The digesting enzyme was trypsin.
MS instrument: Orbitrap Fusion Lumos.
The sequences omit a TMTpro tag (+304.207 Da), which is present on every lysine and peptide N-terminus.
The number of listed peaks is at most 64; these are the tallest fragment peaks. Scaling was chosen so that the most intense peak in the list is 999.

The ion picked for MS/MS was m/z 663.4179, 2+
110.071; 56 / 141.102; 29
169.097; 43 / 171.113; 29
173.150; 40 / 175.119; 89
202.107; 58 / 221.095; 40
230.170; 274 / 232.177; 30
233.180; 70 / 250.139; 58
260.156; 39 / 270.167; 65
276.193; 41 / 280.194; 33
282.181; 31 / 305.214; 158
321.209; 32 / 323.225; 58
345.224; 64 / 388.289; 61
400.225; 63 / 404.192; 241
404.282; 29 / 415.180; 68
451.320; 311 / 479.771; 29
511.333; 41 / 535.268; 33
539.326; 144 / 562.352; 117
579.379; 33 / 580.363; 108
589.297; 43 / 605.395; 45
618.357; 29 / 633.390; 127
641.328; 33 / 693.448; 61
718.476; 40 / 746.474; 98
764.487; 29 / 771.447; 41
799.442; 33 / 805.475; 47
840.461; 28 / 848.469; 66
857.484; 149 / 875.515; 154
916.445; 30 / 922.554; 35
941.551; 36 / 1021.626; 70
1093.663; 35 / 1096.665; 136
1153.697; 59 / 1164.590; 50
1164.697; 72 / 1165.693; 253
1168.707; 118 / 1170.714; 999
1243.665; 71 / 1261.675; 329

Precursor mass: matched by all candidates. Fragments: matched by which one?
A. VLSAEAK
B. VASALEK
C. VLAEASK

(B)

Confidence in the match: strong
Matched peaks:
* 305.214 = cleaved tag
* 404.282 = b1
* 451.320 = y1
* 562.352 = b3
* 580.363 = y2
* 605.395 = a4
* 633.390 = b4
* 693.448 = y3
* 718.476 = a5
* 746.474 = b5
* 764.487 = y4
* 875.515 = b6
* 922.554 = y6